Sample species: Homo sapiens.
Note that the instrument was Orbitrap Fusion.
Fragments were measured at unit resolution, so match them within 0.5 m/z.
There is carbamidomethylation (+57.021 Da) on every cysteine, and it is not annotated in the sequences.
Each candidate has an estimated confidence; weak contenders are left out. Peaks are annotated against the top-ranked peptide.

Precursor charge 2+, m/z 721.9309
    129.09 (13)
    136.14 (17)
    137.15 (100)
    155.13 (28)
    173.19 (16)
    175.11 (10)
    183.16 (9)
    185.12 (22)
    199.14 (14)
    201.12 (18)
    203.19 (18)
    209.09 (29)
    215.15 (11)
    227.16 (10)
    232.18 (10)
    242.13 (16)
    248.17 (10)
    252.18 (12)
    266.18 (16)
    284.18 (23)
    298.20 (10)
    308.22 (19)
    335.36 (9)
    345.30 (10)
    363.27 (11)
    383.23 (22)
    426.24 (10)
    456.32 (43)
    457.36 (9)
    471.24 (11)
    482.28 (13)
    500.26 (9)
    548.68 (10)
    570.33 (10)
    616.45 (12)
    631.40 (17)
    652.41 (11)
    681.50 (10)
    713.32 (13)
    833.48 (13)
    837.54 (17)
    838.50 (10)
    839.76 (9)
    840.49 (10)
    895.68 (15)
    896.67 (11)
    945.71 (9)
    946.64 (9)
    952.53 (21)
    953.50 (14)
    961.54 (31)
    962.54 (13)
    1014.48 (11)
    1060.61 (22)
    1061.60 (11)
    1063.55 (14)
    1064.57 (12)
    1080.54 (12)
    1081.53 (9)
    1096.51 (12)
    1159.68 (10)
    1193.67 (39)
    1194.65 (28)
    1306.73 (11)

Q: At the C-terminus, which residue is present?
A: Lysine, i.e. K.

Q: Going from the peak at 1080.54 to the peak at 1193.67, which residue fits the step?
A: Here the gap is 113.13, a match for leucine or isoleucine (L/I) with its residue mass of 113.08.

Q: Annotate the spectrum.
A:
155.13,y1 +K(+8)
284.18,y2 +E
383.23,y3 +V
482.28,y4 +V
837.54,y8
952.53,y9 +D
1080.54,y10 +Q
1193.67,y11 +L
1306.73,y12 +I
363.27,b3 +K(+8)IL
833.48,b8
961.54,b9 +Q
1060.61,b10 +V
1159.68,b11 +V
137.15,y1-H2O
266.18,y2-H2O
1063.55,y10-NH3
232.18,b2-H2O
345.30,b3-H2O
335.36,a3
838.50,y8 iso1
953.50,y9 iso1
962.54,b9 iso1
1061.60,b10 iso1
1064.57,y10-NH3 iso1
1081.53,y10 iso1
1194.65,y11 iso1

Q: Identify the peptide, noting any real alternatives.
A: K(+8)ILQDGGLQVVEK(+8) (confidence 0.99)

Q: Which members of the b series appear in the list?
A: b3, b8, b9, b10 and b11.